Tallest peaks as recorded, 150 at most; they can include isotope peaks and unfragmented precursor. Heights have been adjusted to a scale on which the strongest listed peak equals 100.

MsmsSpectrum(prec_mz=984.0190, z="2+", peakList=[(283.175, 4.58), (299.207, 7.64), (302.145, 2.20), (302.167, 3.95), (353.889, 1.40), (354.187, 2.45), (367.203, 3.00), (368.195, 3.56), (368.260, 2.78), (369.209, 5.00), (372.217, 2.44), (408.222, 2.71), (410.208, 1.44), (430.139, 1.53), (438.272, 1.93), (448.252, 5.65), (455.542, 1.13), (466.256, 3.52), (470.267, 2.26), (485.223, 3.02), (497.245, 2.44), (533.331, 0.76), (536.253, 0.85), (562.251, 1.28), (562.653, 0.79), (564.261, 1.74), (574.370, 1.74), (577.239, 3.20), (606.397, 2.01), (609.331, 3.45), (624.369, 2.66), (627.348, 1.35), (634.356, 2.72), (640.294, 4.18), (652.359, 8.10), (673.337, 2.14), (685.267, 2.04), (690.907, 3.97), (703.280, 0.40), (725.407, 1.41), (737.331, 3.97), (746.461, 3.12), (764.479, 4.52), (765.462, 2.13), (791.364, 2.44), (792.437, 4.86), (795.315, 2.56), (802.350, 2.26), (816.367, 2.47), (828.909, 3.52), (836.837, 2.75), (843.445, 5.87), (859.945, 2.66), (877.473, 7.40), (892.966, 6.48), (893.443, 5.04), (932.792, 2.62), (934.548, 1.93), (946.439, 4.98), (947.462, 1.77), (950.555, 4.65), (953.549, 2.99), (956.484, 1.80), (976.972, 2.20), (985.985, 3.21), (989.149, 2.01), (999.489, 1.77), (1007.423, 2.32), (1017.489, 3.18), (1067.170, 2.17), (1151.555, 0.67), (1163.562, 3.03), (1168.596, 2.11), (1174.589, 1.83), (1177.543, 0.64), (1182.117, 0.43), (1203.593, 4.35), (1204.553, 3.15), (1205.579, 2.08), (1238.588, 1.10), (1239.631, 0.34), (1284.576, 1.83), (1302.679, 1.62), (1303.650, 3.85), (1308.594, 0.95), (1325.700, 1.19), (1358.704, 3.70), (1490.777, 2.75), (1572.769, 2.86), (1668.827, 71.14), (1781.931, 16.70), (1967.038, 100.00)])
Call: GKLPGPTLWASYSLEYGK
Certainty: 90%
Runners-up: none in contention
Modified residues: none; Monoisotopic mass: 1966.0200 Da; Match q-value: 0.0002; Protein match: Adenine phosphoribosyltransferase (APRT, P07741); Precursor neutral mass: 1966.023 Da
Explained peaks: 367.203 is y3, 609.331 is y5, 946.439 is y8, 1017.489 is y9, 1203.593 is y10, 1668.827 is y15, 1781.931 is y16, 299.207 is b3, 764.479 is b8, 950.555 is b9, 1358.704 is b13, 999.489 is y9-H2O, 634.356 is b7-NH3, 746.461 is b8-H2O, 627.348 is b12-H2O++, 1967.038 is precursor

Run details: Species: Homo sapiens. Digested with trypsin. Which instrument? timsTOF Pro. Peaks come from MaxQuant's processed lists, in which most multiply charged fragments are given as 1+.